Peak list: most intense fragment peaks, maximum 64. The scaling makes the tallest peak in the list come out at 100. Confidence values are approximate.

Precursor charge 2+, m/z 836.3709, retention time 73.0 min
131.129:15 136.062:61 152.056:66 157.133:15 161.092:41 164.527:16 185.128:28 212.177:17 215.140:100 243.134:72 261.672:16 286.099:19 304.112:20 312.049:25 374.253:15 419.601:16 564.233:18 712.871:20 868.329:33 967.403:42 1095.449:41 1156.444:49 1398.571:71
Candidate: IEEDEDHVQSTDIAA (prob. 90%)
PTMs: none | Elemental formula: C68H106N18O31 | Theoretical neutral mass: 1670.7271 Da | Matched intensity: 57% | Backbone bonds with an ion: 6 of 14 | Precursor neutral mass: 1670.727 Da | Termini: one end was not made by the enzyme
Labelled peaks:
| m/z | ion |
|---|---|
| 157.133 | int. IA-CO |
| 161.092 | y2 |
| 185.128 | int. IA |
| 215.140 | a2 |
| 243.134 | b2 |
| 304.112 | int. STD |
| 868.329 | b7 |
| 967.403 | b8 |
| 1095.449 | b9 |
| 1398.571 | b12 |

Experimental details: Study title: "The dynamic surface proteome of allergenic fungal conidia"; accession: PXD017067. Sample details: strain: CEA10; material: resting conidia. Enzyme used for proteolysis: trypsin. MS/MS acquired on Q Exactive.